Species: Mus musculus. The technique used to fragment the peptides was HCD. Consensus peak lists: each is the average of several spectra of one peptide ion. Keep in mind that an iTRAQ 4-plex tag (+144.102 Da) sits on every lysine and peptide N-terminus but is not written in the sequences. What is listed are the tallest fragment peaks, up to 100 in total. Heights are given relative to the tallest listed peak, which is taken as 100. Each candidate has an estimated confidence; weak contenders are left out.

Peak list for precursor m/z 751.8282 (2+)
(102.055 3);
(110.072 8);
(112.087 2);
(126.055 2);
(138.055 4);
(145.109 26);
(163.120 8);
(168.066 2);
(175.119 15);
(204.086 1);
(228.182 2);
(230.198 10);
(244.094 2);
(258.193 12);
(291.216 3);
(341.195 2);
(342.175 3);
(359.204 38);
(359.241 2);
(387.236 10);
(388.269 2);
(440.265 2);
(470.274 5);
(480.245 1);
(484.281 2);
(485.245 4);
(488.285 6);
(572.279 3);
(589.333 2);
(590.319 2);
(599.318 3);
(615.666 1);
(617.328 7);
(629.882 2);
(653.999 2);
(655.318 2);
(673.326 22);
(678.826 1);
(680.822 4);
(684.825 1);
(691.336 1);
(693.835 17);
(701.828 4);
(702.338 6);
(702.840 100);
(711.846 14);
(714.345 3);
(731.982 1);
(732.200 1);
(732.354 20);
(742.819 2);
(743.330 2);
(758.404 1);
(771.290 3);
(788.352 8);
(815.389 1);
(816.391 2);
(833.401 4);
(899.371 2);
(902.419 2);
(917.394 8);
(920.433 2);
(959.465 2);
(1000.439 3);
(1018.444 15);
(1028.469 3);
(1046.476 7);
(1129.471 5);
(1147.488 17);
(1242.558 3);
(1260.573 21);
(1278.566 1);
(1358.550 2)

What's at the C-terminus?
Arginine, i.e. R.

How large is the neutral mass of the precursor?
1501.642 Da, found by subtracting 1.00728 from the m/z and multiplying the difference by 2.

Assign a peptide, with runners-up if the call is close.
  LETEDTSGS(ph)PSR | 98%

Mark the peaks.
702.840: precursor-H3PO4(2+)
359.204: y3
145.109: cleaved tag
673.326: y7-H3PO4
732.354: b5
1147.488: y11-H3PO4
1018.444: y10-H3PO4
175.119: y1
258.193: b1
230.198: a1
387.236: b2
917.394: y9-H3PO4
788.352: y8-H3PO4
1046.476: b9-H3PO4
617.328: b4
488.285: b3
470.274: b3-H2O
485.245: y5-H3PO4
833.401: b6
342.175: y3-NH3
572.279: y6-H3PO4
599.318: b4-H2O
102.055: Imm-E
714.345: b5-H2O
359.241: a2
920.433: b7
589.333: a4
341.195: y3-H2O
902.419: b7-H2O
743.330: precursor-H2O(2+)+i
112.087: Imm-R-NH3
742.819: precursor-H2O(2+)
815.389: b6-H2O

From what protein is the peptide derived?
Lamin-B2 (Lmnb2, P21619), residues 419 to 430.

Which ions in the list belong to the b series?
b1, b2, b3, b4, b5, b6 and b7.

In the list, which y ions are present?
y1 and y3.

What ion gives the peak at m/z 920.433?
At m/z 920.433: b7, corresponding to the first 7 residues (LETEDTS), charge 1+.